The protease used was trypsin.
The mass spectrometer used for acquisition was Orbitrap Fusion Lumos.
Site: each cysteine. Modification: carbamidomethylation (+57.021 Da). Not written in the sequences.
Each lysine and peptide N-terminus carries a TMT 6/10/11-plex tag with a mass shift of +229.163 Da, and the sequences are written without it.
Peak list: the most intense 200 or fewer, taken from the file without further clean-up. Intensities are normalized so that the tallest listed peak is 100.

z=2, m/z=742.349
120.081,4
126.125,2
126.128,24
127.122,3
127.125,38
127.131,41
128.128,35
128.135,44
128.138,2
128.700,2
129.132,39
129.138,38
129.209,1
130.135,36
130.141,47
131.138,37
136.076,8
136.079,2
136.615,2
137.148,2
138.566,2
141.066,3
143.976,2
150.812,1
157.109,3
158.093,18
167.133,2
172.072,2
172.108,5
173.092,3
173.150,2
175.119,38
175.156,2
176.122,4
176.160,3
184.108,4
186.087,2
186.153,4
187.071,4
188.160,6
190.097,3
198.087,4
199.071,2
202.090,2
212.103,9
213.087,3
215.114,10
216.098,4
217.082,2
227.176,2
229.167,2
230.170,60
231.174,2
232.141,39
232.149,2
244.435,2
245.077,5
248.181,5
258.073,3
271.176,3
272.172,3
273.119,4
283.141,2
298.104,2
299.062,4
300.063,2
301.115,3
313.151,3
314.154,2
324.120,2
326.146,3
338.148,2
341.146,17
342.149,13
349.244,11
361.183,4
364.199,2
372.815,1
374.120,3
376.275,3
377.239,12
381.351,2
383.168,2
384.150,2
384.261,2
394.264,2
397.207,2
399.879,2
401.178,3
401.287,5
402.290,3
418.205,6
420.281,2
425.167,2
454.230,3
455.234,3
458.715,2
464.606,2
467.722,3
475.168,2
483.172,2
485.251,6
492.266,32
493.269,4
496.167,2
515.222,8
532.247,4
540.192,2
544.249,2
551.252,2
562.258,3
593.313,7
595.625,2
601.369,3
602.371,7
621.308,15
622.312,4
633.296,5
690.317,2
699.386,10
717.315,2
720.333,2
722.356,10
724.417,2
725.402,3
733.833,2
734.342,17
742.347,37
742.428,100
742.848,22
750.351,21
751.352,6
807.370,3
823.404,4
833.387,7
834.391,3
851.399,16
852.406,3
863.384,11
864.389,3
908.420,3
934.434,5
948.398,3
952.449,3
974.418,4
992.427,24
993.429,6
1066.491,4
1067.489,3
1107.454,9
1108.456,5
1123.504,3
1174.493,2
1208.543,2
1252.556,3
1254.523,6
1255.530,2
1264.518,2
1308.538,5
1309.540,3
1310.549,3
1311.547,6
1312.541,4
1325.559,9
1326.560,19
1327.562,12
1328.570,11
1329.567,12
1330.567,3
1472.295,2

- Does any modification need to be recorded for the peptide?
  None.

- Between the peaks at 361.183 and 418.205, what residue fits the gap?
  The match is glycine (G): gap 57.022, residue mass 57.021.

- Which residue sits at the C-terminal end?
  Arginine, written R.

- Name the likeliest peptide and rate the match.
  #1 FDEETTNGEGR [0.99]

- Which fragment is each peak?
  175.12 = y1; 232.14 = y2; 361.18 = y3; 418.21 = y4; 532.25 = y5; 633.30 = y6; 734.34 = y7; 863.38 = y8; 992.43 = y9; 1107.45 = y10; 377.24 = b1; 492.27 = b2; 621.31 = b3; 750.35 = b4; 851.40 = b5; 952.45 = b6; 1066.49 = b7; 1123.50 = b8; 1252.56 = b9; 157.11 = y1-H2O; 158.09 = y1-NH3; 215.11 = y2-NH3; 401.18 = y4-NH3; 515.22 = y5-NH3; 717.32 = y7-NH3; 974.42 = y9-H2O; 833.39 = b5-H2O; 934.43 = b6-H2O; 349.24 = a1; 593.31 = a3; 722.36 = a4; 823.40 = a5; 733.83 = precursor-NH3++; 742.35 = precursor++; 172.07 = int NG; 187.07 = int GE; 198.09 = int TN-H2O; 216.10 = int TN; 217.08 = int DE-CO; 245.08 = int DE; 273.12 = int TNG; 301.12 = int NGE; 374.12 = int DEE; 475.17 = int DEET; 120.08 = imm F; 230.17 = cleaved tag; 126.13 = reporter ion; 126.13 = reporter ion; 127.12 = reporter ion; 127.13 = reporter ion; 127.13 = reporter ion; 128.13 = reporter ion; 128.14 = reporter ion; 128.14 = reporter ion; 129.13 = reporter ion; 129.14 = reporter ion; 130.14 = reporter ion; 130.14 = reporter ion; 131.14 = reporter ion; 176.12 = y1 isotope; 231.17 = cleaved tag isotope; 493.27 = b2 isotope; 622.31 = b3 isotope; 742.85 = precursor++ isotope; 751.35 = b4 isotope; 834.39 = b5-H2O isotope; 852.41 = b5 isotope; 864.39 = y8 isotope; 993.43 = y9 isotope; 1067.49 = b7 isotope; 1108.46 = y10 isotope

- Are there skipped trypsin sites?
  Missed sites: 0.